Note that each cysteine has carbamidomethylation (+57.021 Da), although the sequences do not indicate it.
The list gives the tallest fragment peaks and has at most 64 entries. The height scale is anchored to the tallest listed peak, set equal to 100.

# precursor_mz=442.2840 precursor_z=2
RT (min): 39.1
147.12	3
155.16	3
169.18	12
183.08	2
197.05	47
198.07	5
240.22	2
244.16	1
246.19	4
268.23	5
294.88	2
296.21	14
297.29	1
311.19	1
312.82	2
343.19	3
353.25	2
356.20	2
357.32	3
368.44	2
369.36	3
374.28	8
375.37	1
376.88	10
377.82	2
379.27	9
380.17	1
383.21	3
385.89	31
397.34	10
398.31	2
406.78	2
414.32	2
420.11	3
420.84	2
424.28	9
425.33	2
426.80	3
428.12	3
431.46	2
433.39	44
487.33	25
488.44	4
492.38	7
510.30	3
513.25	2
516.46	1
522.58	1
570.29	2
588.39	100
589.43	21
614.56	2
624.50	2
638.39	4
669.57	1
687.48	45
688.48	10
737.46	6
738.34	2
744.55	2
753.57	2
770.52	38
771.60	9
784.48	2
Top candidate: (+26)-LGVTLQVK (prob. 40%)
Fragment matches:
- y1, 147.12
- a2, 169.18
- b2, 197.05
- y2, 246.19
- a3, 268.23
- b3, 296.21
- y3-H2O, 356.20
- y3, 374.28
- y3+i, 375.37
- b4-H2O, 379.27
- b4-H2O+i, 380.17
- b4, 397.34
- b4+i, 398.31
- precursor-H2O^2, 433.39
- y4, 487.33
- y4+i, 488.44
- b5-H2O, 492.38
- b5, 510.30
- y5, 588.39
- y5+i, 589.43
- b6, 638.39
- y6, 687.48
- y6+i, 688.48
- b7, 737.46
- b7+i, 738.34

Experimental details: Sample from Bacillus subtilis subsp. subtilis str. 168. Conditions of this sample: strain: 168 trp+; material: cells (intracellular proteins); extract: Lys-C digest; method: LTQ Orbitrap Elite, CID. The experiment used CID for fragmentation. MS2 resolution: low (0.5 m/z tolerance).